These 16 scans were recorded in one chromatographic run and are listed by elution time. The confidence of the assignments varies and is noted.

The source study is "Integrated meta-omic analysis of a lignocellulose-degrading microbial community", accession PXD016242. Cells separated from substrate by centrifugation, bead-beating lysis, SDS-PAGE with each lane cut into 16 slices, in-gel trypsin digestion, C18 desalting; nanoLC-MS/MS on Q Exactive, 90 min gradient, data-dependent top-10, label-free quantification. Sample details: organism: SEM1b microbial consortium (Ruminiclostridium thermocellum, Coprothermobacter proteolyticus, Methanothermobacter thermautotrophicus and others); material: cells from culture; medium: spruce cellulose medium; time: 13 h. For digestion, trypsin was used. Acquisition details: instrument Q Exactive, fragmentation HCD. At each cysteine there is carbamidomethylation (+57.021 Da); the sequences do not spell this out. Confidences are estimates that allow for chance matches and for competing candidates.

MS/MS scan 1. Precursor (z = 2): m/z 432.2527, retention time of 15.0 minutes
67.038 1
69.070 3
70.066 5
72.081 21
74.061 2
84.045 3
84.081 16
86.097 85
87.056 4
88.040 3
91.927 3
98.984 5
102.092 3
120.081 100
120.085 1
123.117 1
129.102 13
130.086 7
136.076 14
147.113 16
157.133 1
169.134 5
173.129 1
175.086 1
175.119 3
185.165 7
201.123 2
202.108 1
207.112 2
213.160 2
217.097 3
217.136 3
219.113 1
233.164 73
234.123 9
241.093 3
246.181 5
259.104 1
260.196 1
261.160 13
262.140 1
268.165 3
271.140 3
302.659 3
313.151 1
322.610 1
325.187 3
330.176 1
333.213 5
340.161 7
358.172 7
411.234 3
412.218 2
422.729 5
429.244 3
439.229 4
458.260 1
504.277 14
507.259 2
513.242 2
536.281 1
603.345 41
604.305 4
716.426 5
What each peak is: 147.113 y1 | 246.181 y2 | 333.213 y3 | 504.277 y5 | 603.345 y6 | 716.426 y7 | 261.160 b2 | 129.102 y1-H2O | 130.086 y1-NH3 | 429.244 y4-H2O | 233.164 a2 | 185.165 int IV-CO | 213.160 int IV | 241.093 int GNS-H2O | 259.104 int GNS | 271.140 int VGN | 358.172 int VGNS | 72.081 imm(V) | 84.081 imm(K-NH3) | 86.097 imm(L/I) | 87.056 imm(N) | 120.081 imm(F)
Proposed peptides:
* FIVGNSVK (prob. 90%)
Molecular formula: C40H66N10O11
Precursor error: -0.5 ppm
Precursor neutral mass: 862.491 Da

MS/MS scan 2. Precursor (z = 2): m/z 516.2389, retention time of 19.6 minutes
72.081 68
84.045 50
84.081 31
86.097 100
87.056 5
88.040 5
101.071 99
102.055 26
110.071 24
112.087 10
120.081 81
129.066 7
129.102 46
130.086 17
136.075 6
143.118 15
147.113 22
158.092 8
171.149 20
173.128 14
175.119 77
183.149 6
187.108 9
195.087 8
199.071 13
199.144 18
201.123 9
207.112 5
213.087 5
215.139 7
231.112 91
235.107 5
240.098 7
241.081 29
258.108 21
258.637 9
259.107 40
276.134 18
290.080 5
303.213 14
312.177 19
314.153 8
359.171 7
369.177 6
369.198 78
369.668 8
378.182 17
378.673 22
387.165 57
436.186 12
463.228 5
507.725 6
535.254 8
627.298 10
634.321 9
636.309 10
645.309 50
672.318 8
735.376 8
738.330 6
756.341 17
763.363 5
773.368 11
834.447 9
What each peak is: 175.119 y1 | 312.177 y2 | 369.198 y3 | 258.637 y4 2+ | 645.309 y5 | 773.368 y6 | 259.107 b2 | 387.165 b3 | 158.092 y1-NH3 | 627.298 y5-H2O | 314.153 y5-H2O 2+ | 756.341 y6-NH3 | 378.182 y6-H2O 2+ | 378.673 y6-NH3 2+ | 84.045 a1 | 231.112 a2 | 359.171 a3 | 507.725 prec-NH3 2+ | 195.087 int GH | 240.098 int QE-H2O | 258.108 int QE | 276.134 int FQ | 101.071 imm(Q) | 102.055 imm(E) | 110.071 imm(H) | 112.087 imm(R-NH3) | 120.081 imm(F)
Proposed peptides:
* [Gln->pyro-Glu]-QFQEFGHR (prob. 95%)
Molecular formula: C47H62N14O13
Precursor error: +1.1 ppm
Precursor neutral mass: 1030.463 Da
Probably co-isolated: DVKVDDIEVVCEK, 3+, precursor 516.59. Ions: 147.113 y1 | 436.186 y3 | 535.254 y4 | 634.321 y5 | 672.318 b6 | 763.363 y6

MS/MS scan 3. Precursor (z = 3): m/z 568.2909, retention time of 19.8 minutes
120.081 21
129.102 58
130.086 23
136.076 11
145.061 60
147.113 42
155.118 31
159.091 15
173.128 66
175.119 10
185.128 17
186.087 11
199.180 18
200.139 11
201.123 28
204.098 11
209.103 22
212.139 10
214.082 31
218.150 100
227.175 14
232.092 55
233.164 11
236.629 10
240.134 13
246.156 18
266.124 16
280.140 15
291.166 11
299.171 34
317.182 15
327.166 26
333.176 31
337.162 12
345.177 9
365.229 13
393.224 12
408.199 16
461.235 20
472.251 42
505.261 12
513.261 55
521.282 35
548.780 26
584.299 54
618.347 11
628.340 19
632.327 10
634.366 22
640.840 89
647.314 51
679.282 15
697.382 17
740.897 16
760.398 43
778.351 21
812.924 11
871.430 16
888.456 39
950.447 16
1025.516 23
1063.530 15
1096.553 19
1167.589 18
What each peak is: -
Proposed peptides: unassigned
Precursor neutral mass: 1701.851 Da

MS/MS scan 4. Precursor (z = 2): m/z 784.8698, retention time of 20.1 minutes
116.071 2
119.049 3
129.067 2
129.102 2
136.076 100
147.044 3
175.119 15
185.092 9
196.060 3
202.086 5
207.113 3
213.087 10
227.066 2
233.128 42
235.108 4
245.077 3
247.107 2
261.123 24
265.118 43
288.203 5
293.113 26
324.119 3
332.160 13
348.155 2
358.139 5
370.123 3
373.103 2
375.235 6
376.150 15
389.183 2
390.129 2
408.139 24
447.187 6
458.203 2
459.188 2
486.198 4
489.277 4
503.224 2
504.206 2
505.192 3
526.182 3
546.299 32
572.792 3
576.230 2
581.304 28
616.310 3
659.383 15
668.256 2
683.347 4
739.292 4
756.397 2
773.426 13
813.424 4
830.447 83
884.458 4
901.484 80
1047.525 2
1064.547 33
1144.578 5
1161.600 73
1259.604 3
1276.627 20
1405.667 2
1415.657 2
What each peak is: -
Proposed peptides: unassigned
Precursor neutral mass: 1567.725 Da

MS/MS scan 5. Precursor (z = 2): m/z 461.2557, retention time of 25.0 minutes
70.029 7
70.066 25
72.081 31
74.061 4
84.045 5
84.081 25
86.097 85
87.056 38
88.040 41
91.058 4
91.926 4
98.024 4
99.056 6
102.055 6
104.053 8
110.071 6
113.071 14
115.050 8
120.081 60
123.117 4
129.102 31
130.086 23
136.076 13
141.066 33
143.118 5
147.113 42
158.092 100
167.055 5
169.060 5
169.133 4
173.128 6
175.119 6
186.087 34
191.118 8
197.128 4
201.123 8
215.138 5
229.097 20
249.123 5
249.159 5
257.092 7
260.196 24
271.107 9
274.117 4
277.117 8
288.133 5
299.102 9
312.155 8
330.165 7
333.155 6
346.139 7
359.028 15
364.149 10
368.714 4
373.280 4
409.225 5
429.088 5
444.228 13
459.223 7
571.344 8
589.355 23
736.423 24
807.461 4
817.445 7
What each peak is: 147.113 y1 | 260.196 y2 | 373.280 y3 | 589.355 y5 | 736.423 y6 | 368.714 y6 2+ | 807.461 y7 | 186.087 b2 | 333.155 b3 | 129.102 y1-H2O | 130.086 y1-NH3 | 571.344 y5-H2O | 169.060 b2-NH3 | 87.056 a1 | 158.092 a2 | 173.128 int SL-CO | 201.123 int SL | 249.123 int FE-CO | 277.117 int FE | 312.155 int ESL-H2O | 330.165 int ESL | 346.139 int FES-H2O | 364.149 int FES | 84.045 imm(E-H2O) | 84.081 imm(K-NH3) | 86.097 imm(L/I) | 102.055 imm(E) | 120.081 imm(F)
Proposed peptides:
* NAFESLLK (prob. 85%)
Molecular formula: C42H68N10O13
Precursor error: +0.1 ppm
Precursor neutral mass: 920.497 Da

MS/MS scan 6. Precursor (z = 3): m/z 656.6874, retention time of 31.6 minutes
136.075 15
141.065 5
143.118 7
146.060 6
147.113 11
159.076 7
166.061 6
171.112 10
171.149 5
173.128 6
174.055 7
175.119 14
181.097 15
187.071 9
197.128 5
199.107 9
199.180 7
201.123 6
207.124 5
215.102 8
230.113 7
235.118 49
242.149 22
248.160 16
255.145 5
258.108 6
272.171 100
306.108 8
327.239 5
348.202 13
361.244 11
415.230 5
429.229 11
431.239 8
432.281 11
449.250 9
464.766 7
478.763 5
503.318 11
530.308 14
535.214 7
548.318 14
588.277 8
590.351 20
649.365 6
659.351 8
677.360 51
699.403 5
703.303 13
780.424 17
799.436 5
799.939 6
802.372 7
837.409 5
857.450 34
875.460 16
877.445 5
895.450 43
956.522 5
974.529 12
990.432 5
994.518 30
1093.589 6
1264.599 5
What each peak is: -
Proposed peptides: none found
Precursor neutral mass: 1967.040 Da

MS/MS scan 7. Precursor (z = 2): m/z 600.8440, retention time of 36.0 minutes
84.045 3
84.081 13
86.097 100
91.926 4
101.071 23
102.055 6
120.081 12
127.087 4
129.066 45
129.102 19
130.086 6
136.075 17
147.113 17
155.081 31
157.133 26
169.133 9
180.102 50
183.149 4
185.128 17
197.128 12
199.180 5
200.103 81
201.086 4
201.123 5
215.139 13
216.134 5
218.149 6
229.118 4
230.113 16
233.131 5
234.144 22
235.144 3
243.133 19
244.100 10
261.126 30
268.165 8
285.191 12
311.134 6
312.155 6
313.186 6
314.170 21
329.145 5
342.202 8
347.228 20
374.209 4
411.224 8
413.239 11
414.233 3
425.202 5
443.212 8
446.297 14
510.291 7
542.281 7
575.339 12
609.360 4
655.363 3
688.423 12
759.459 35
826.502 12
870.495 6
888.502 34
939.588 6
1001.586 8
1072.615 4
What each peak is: 147.113 y1 | 575.339 y5 | 688.423 y6 | 759.459 y7 | 888.502 y8 | 1072.615 y10 | 313.186 b3 | 129.102 y1-H2O | 130.086 y1-NH3 | 870.495 y8-H2O | 425.202 b4-NH3 | 101.071 a1 | 285.191 a3 | 84.045 imm(E-H2O) | 84.081 imm(K-NH3) | 86.097 imm(L/I) | 102.055 imm(E)
Proposed peptides:
* QIAEAIRGNTK (prob. 50%)
* QAIEAIRGNTK (prob. 5%)
Precursor neutral mass: 1199.673 Da

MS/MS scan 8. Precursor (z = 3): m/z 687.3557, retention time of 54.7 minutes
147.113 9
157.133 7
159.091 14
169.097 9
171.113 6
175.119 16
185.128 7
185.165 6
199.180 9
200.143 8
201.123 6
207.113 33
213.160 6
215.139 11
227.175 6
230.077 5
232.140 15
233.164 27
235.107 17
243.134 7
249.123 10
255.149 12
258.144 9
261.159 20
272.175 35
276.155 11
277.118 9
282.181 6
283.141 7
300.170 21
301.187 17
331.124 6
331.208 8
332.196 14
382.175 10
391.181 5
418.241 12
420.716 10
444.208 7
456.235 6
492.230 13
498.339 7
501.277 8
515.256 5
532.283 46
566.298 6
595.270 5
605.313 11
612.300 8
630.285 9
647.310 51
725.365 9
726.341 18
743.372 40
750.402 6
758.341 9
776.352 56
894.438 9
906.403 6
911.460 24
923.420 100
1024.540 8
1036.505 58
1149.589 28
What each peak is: -
Proposed peptides: no confident match
Precursor neutral mass: 2059.045 Da

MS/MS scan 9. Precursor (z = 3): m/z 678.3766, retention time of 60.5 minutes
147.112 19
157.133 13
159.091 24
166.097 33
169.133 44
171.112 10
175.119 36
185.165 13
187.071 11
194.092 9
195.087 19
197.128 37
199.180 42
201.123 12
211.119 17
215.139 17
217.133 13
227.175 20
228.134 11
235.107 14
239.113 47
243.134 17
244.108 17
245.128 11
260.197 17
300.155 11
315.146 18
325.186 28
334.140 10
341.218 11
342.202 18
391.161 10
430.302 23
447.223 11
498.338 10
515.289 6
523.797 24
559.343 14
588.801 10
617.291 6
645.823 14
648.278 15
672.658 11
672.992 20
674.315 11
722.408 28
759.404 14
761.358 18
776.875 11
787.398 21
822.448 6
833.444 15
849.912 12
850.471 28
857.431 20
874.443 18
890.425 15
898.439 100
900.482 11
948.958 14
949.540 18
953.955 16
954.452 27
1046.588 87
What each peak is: -
Proposed peptides: unidentified
Precursor neutral mass: 2032.108 Da

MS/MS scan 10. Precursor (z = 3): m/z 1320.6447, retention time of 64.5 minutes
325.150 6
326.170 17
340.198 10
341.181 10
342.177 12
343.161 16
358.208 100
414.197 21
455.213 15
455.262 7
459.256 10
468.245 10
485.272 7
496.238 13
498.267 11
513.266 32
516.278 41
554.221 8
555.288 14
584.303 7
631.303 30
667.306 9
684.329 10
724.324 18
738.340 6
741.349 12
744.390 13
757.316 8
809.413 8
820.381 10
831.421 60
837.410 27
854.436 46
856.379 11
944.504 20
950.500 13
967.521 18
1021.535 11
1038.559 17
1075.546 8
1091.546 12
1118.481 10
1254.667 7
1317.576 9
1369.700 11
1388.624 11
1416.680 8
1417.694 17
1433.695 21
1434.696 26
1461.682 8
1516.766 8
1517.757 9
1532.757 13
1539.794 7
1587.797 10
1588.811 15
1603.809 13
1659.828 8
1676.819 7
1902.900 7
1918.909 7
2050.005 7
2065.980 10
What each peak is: -
Proposed peptides: none found
Precursor neutral mass: 3958.912 Da

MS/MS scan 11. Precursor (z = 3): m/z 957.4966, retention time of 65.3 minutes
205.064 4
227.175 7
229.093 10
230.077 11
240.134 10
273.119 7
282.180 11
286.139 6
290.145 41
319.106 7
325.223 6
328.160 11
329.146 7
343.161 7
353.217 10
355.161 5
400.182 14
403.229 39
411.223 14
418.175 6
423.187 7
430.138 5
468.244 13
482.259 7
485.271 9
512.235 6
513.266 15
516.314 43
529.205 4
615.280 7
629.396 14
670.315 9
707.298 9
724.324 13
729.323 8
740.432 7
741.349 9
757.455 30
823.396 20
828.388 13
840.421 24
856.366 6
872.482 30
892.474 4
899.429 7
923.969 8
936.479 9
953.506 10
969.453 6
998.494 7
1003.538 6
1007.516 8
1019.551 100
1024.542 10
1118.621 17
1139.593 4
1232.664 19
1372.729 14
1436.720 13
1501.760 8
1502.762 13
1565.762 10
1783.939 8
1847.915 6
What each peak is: -
Proposed peptides: no confident match
Precursor neutral mass: 2869.468 Da

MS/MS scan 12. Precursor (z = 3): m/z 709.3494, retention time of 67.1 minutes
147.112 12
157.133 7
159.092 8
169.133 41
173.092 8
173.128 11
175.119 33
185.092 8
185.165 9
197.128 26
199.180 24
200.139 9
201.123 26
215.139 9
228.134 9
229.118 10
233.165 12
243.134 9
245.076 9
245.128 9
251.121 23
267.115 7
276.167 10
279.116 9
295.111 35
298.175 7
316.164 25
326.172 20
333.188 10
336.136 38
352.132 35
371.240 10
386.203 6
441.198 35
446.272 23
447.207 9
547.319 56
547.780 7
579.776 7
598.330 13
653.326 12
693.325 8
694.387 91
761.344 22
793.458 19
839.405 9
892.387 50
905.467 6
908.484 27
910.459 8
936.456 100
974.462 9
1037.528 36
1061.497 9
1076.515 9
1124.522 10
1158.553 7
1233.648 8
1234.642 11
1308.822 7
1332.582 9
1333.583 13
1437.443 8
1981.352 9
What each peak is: -
Proposed peptides: no peptide assigned
Precursor neutral mass: 2125.026 Da

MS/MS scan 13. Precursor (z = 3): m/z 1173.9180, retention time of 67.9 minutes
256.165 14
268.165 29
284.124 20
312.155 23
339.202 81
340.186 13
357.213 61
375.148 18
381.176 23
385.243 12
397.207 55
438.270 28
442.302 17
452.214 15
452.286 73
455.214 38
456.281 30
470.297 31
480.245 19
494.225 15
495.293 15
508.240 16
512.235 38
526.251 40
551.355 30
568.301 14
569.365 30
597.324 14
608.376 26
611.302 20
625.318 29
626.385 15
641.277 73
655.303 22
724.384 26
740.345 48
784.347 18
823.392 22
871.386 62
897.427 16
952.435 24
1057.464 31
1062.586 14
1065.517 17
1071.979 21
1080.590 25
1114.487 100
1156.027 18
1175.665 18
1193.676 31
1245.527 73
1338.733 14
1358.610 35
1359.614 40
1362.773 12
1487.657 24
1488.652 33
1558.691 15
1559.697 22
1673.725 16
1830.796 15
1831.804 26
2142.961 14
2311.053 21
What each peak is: -
Proposed peptides: unidentified
Precursor neutral mass: 3518.732 Da

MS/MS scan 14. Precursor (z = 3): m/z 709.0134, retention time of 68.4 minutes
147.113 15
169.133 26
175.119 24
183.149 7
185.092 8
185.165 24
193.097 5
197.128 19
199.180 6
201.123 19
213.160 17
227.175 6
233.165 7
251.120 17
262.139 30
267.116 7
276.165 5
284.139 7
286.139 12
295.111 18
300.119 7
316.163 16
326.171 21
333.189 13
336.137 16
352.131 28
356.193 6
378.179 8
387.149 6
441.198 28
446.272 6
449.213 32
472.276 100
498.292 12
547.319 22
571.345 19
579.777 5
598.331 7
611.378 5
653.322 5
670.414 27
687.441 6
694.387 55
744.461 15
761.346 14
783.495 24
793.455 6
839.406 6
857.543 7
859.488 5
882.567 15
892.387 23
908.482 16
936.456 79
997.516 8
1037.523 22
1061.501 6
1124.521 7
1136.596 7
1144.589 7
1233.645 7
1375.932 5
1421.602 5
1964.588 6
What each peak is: -
Proposed peptides: none found
Precursor neutral mass: 2124.018 Da

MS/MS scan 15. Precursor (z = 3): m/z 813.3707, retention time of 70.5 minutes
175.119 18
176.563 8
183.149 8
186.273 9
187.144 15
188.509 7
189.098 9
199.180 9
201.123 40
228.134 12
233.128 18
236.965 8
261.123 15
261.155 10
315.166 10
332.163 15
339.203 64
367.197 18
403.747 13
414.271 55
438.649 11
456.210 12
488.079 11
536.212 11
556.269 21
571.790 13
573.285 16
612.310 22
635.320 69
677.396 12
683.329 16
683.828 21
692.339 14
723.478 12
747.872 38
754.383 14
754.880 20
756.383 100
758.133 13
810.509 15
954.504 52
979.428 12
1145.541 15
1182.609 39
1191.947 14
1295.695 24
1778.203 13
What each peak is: -
Proposed peptides: not identified
Precursor neutral mass: 2437.090 Da

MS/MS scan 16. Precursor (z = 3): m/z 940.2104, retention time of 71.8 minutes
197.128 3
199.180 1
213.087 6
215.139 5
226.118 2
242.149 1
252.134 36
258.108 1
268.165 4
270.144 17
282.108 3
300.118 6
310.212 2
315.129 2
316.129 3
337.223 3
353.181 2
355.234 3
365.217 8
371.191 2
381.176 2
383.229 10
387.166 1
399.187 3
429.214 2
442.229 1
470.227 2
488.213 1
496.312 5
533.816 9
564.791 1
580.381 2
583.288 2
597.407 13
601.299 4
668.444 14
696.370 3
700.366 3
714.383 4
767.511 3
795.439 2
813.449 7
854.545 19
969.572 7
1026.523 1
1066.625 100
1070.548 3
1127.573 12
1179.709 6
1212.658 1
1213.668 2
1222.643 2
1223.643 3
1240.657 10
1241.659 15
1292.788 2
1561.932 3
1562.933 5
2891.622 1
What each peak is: -
Proposed peptides: no confident match
Precursor neutral mass: 2817.609 Da